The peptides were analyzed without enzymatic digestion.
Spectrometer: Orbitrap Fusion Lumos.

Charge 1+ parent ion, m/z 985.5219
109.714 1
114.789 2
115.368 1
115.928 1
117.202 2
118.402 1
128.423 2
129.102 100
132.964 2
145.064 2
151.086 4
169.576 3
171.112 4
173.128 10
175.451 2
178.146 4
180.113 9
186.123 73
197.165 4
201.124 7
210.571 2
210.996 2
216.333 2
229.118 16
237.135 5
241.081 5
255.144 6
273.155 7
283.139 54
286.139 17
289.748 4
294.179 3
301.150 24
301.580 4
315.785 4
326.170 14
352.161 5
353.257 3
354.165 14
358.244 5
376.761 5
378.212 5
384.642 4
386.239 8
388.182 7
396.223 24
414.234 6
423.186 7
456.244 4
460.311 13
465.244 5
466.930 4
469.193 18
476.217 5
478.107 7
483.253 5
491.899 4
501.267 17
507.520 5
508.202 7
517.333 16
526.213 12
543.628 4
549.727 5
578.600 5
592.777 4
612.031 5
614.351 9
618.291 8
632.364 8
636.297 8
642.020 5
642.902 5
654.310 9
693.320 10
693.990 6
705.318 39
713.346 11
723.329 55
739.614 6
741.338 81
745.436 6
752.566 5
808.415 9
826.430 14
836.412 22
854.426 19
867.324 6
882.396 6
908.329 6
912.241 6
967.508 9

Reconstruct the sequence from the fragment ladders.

Given a precursor m/z of 985.5219 and a charge of 1+, the neutral mass equals 984.515 Da.

y ions in order from the C-terminus, measured from water plus a proton (19.018):
y? 460.311: +441.293 = a stretch that the mass alone does not identify
y? 517.333: +57.022 = G
y? 632.364: +115.031 = D
y? 745.436: +113.072 = L/I
Spacing between the final y ion and MH+: 240.09 = maybe C + H; order not shown

b-ion series, N-terminus onward, starting at 1.007 (a proton):
b2 241.081: +240.074 = maybe C + H; order not shown
b3 354.165: +113.084 = L/I
b4 469.193: +115.028 = D
b5 526.213: +57.020 = G
b6 654.310: +128.097 = K
b7 741.338: +87.028 = S
b8 854.426: +113.088 = L/I
Difference between MH+ less water and the last b ion: 113.09 = L/I

Reading, N- to C-terminus: [240.074 Da]LDGKSLL (unresolved stretches are given as masses). Mass does not tell L from I, so L stands for either.

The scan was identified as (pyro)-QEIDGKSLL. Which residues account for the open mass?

Gap 240.074 -> (pyro)-QE (240.075)
Whole peptide: calculated 984.513 Da, measured 984.515.

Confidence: near certain
Fragment ions: b2 at 241.081; internal-GKS-18 at 255.144; internal-GKS at 273.155; internal-IDG at 286.139; internal-DGK at 301.150; a3 at 326.170; b3 at 354.165; internal-GKSL at 386.239; internal-DGKS at 388.182; internal-IDGK at 414.234; y4 at 460.311; b4 at 469.193; b5-18 at 508.202; y5 at 517.333; b5 at 526.213; y6-18 at 614.351; y6 at 632.364; b6-18 at 636.297; b6 at 654.310; a7 at 713.346; b7-18 at 723.329; b7 at 741.338; y7 at 745.436; a8 at 826.430; b8-18 at 836.412; b8 at 854.426; precursor-18 at 967.508